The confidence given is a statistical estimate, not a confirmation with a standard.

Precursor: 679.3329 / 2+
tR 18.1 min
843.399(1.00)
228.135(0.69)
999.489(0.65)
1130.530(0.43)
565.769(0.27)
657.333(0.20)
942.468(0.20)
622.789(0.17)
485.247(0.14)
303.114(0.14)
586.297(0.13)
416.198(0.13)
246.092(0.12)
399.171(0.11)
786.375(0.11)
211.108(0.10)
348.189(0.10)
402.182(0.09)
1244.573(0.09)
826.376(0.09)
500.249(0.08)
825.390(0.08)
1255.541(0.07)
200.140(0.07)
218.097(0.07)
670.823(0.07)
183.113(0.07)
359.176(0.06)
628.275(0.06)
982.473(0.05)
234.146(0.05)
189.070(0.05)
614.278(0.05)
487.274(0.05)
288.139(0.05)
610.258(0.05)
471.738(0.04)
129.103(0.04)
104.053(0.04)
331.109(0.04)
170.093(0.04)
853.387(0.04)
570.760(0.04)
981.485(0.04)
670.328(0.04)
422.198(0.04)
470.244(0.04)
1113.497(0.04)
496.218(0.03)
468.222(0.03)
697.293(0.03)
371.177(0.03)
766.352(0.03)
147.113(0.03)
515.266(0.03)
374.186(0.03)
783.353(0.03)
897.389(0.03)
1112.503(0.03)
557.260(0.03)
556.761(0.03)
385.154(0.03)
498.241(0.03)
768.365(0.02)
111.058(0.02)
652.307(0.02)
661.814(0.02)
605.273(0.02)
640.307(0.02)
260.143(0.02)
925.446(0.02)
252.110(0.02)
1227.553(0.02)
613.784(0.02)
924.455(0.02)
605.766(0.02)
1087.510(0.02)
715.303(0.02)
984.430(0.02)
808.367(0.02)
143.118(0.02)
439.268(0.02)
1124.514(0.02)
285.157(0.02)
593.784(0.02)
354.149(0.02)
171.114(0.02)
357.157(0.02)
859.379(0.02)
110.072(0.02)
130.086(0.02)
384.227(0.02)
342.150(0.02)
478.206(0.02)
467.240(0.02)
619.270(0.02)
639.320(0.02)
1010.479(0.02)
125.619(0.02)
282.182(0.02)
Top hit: INMGVGEATHNSK
Chance of being right: 99%
Runners-up: none
PTMs: none
Monoisotopic mass: 1356.6456 Da
Precursor error: +4.2 ppm
Cleavages seen: 12 of 12
Protein: Large ribosomal subunit protein uL5 (rplE, A0A1M6G908)
Position in protein: 36-48
Observed mass: 1356.651 Da
Residues whose order the peaks leave open: none
Ions assigned:
y1	147.113
y2	234.146
y3	348.189
y4	485.247
y5	586.297
y6	657.333
y7	786.375
y8	843.399
y9	942.468
y9(2+)	471.738
y10	999.489
y10(2+)	500.249
y11	1130.530
y11(2+)	565.769
y12	1244.573
y12(2+)	622.789
b2	228.135
b3	359.176
b4	416.198
b5	515.266
b10	1010.479
b11	1124.514
y1-H2O	129.103
y1-NH3	130.086
y4-H2O	467.240
y4-NH3	468.222
y6-H2O	639.320
y6-NH3	640.307
y7-H2O	768.365
y8-H2O	825.390
y8-NH3	826.376
y9-H2O	924.455
y9-NH3	925.446
y10-H2O	981.485
y11-NH3	1113.497
y11-H2O(2+)	556.761
y11-NH3(2+)	557.260
y12-NH3	1227.553
y12-H2O(2+)	613.784
y12-NH3(2+)	614.278
b2-NH3	211.108
b3-NH3	342.150
b4-NH3	399.171
b5-NH3	498.241
a2	200.140
a5	487.274
precursor-H2O(2+)	670.328
precursor-NH3(2+)	670.823
int MG	189.070
int NM-CO	218.097
int NM	246.092
int HN	252.110
int MGV	288.139
int NMG	303.114
int NMGV	402.182
imm. M	104.053
imm. H	110.072

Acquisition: Sample from Desulfofundulus sp. TPOSR. Conditions of this sample: strain: TPOSR (DSM 110707); genome: GCF_011393055.1; material: cells; treatment: lactate (20 mM) as electron donor; time: mid-exponential phase. Proteins were cut into peptides with trypsin. Fragment spectra were generated by HCD and measured on Orbitrap Exploris 480.